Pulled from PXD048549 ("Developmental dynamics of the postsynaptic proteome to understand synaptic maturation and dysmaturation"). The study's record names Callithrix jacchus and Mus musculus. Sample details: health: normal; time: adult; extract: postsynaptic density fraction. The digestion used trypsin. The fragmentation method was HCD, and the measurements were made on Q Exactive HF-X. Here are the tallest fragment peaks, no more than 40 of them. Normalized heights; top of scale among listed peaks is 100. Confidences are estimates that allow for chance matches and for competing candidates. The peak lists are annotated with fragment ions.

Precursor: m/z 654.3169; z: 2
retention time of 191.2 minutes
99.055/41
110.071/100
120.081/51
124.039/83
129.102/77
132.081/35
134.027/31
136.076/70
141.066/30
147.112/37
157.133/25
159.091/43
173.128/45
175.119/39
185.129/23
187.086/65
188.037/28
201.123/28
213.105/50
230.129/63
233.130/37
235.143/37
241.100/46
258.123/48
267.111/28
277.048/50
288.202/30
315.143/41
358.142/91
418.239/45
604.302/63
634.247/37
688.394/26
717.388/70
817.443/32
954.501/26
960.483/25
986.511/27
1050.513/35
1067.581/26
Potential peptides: none found